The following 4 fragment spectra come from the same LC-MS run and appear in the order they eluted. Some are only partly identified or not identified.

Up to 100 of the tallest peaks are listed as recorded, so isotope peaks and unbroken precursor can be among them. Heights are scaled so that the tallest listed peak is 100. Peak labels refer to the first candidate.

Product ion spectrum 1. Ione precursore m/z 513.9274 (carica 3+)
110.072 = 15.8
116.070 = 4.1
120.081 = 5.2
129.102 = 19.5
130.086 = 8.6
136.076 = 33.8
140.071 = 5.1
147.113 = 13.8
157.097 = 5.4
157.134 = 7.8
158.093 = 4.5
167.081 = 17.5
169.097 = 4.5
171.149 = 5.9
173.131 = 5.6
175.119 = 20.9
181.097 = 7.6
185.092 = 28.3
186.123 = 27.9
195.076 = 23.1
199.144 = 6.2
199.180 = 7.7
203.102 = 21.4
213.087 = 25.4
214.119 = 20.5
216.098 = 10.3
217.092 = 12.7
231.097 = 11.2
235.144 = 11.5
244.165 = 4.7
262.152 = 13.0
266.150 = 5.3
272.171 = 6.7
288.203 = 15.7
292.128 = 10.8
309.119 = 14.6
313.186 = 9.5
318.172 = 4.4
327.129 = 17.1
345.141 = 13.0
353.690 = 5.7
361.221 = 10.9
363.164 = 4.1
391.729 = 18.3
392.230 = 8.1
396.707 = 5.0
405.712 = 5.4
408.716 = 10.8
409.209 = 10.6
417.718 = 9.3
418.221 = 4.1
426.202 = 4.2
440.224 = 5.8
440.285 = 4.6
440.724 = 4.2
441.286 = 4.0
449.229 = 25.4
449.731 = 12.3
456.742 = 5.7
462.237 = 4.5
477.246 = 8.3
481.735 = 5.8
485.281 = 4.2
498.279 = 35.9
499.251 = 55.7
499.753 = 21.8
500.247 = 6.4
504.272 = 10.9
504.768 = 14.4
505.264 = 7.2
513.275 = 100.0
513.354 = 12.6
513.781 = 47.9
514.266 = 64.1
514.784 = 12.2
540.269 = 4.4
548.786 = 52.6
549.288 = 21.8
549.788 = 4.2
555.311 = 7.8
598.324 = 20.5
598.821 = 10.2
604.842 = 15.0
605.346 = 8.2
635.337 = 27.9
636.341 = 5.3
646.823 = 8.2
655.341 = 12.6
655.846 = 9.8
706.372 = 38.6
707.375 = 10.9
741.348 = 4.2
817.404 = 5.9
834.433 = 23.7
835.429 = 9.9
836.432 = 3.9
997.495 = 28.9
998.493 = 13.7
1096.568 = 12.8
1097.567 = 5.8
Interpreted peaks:
y8++	499.25
y9++	548.79
y6	706.37
y4	498.28
Imm-Y	136.08
y8	997.50
y5	635.34
int. NV-CO	186.12
b2-H2O	213.09
y7	834.43
y9++ isotope	549.29
y8++ isotope	499.75
a2	203.10
y1	175.12
int. NV	214.12
y10++	598.32
b3-H2O	327.13
Imm-H	110.07
y8 isotope	998.49
b3	345.14
y2	262.15
y9	1096.57
y11++	655.34
b2	231.10
y3	361.22
y6 isotope	707.38
y7-H2O++	408.72
int. YQ	292.13
y7-NH3++	409.21
int. TN	216.10
y10++ isotope	598.82
y7 isotope	835.43
y11++ isotope	655.85
int. NVV	313.19
y7++	417.72
y11-NH3++	646.82
int. VV	199.14
y7-NH3	817.40
int. VV-CO	171.15
y9 isotope	1097.57
y6++	353.69
y5 isotope	636.34
y1-NH3	158.09
int. VYQA	462.24
y5++	318.17
y9-NH3++	540.27
y9++ 2nd isotope	549.79
b4-H2O	426.20
y7++ isotope	418.22
int. YQA	363.16
y7 2nd isotope	836.43
Likeliest peptide: (+42.01)-STNVVYQAHHVSR, probability 0.85; alternatively other, probability 0.15

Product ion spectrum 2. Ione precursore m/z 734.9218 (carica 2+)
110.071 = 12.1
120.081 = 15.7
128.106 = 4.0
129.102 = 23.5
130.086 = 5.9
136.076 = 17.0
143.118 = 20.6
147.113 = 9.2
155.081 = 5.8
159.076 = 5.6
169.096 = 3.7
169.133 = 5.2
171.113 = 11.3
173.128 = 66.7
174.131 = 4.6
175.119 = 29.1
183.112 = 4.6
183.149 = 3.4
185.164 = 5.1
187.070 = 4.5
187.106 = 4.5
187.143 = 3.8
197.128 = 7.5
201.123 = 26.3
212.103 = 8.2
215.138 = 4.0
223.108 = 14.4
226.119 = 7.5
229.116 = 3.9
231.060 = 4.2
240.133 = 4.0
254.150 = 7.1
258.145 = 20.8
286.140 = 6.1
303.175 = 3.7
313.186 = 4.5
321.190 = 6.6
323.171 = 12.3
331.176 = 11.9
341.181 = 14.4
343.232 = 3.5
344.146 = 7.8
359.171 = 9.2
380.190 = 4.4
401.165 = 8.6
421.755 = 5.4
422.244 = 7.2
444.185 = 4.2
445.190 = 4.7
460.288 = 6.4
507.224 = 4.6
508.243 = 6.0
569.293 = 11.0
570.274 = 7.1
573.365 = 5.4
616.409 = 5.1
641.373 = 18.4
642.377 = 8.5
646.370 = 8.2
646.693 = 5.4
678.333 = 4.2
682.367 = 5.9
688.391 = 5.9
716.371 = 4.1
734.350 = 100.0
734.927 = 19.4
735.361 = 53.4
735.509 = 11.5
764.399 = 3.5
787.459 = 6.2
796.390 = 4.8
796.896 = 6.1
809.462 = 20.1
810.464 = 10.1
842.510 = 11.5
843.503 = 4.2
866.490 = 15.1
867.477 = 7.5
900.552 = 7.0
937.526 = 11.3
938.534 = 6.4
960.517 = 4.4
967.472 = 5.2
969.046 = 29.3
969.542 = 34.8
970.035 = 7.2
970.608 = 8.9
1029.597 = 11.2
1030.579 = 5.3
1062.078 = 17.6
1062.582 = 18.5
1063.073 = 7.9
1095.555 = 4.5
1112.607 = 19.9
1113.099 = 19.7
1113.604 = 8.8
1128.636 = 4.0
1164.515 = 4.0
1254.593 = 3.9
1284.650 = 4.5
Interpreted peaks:
y1-H2O	129.10
y2-NH3	258.15
b4	341.18
b4-H2O	323.17
y9	1029.60
b6	569.29
y1	147.11
b2	197.13
b5-H2O	422.24
b3	254.15
y8	900.55
y4	460.29
y7	787.46
b7	682.37
y6	688.39
y1-NH3	130.09
y5	573.37
a2	169.13
a4	313.19
Likeliest peptide: (+26.02)-LGGSVELVDIGKQK, probability 0.85; alternatively other, probability 0.15

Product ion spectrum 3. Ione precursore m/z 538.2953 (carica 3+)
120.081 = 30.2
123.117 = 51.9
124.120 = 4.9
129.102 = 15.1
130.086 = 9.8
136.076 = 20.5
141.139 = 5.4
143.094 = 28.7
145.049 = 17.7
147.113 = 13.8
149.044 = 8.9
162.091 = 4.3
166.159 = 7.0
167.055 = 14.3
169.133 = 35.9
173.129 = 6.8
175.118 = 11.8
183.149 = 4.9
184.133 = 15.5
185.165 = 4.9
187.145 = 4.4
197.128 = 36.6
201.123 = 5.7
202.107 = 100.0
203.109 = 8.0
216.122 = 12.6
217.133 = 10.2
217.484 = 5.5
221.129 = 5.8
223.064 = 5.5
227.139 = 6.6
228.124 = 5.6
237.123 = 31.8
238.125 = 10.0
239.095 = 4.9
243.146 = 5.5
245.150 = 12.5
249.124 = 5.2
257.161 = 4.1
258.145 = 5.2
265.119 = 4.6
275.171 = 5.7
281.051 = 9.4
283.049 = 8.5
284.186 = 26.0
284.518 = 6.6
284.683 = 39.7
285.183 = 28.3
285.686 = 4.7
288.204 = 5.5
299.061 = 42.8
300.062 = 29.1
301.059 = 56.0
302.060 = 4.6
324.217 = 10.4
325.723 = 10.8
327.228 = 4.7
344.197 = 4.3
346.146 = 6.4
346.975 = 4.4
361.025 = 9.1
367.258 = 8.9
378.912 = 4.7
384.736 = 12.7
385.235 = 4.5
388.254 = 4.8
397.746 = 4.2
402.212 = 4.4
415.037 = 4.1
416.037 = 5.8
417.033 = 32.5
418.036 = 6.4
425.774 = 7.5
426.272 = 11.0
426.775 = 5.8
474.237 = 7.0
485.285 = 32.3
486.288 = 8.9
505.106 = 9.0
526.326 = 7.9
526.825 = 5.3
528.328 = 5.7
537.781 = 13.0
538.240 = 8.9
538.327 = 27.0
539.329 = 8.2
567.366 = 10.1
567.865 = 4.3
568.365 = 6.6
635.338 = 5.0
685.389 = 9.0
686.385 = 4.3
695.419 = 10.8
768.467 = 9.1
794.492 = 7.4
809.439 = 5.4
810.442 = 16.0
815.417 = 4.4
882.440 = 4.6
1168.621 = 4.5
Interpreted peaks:
b2	197.13
a2	169.13
Imm-F	120.08
y1-H2O	129.10
y1	147.11
y6	695.42
y1-NH3	130.09
y7	794.49
y2	275.17
y2-NH3	258.15
y12++	635.34
y3	388.25
y11	1168.62
b3	344.20
y7++	397.75
y2-H2O	257.16
Likeliest peptide: (+26.02)-VAFTGSTEVGHLIQK, probability 0.70; alternatively other, probability 0.30

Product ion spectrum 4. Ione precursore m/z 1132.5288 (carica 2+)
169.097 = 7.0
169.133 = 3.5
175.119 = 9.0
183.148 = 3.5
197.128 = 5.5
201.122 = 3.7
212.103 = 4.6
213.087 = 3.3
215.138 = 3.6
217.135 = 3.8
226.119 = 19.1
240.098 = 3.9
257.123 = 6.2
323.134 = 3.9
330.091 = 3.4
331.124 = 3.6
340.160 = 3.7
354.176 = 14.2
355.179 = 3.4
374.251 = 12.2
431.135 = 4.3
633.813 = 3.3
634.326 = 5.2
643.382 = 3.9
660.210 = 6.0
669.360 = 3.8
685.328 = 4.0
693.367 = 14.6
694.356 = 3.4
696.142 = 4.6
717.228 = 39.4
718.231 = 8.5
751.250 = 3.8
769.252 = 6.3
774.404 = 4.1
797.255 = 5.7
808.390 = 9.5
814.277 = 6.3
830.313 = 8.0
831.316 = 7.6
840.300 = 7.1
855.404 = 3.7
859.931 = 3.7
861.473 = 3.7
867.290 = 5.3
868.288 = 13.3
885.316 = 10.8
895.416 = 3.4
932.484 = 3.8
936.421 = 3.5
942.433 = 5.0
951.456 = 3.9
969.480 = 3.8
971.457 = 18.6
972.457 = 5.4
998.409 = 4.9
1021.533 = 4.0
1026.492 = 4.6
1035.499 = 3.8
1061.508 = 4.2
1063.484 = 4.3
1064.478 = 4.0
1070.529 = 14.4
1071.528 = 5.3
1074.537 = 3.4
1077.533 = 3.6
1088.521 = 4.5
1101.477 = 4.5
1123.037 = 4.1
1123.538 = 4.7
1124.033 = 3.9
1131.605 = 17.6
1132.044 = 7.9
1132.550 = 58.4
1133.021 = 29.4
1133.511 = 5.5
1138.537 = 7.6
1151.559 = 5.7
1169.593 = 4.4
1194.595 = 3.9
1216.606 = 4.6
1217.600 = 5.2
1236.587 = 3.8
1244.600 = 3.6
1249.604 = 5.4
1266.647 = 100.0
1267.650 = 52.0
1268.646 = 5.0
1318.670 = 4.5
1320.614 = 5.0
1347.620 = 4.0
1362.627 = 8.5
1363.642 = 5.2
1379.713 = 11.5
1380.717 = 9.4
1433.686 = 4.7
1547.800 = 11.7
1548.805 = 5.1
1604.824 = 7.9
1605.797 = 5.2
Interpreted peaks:
y11	1266.65
y11 isotope	1267.65
b6	717.23
int. GPA	226.12
y8	971.46
y6	693.37
y9	1070.53
b8-NH3	868.29
y3	374.25
y14	1547.80
y12	1379.71
b8	885.32
y7	808.39
y12 isotope	1380.72
b6 isotope	718.23
y15	1604.82
int. PA	169.10
b7	814.28
b5	660.21
b7-NH3	797.26
y10-H2O	1151.56
int. PV	197.13
y11-NH3	1249.60
y8 isotope	972.46
y9 isotope	1071.53
b8-H2O	867.29
y14 isotope	1548.81
y11 2nd isotope	1268.65
b9	998.41
y10	1169.59
b3	431.14
y14++	774.40
y16++	859.93
int. NGPA	340.16
int. TDN	331.12
int. PV-CO	169.13
b2	330.09
Likeliest peptide: C(+39.99)WTDNGPALPVVYDFGDARK, probability 0.75; alternatively other, probability 0.25

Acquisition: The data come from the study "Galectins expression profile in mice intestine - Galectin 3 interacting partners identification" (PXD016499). The sample originates from Mus musculus. The study asks whether glycolipid- and galectin-driven (GL-Lect) endocytosis operates in mouse intestinal enterocytes. Galectins in jejunum enterocyte lysates were enriched with lactose beads and identified by MS. His-tagged galectin-3 bound to jejunum (versus PBS alone) was pulled down with Ni-NTA to identify its binding partners. The sample: strain: C57BL/6; material: jejunum enterocytes. The sample was digested using trypsin. Ion dissociation was performed by HCD.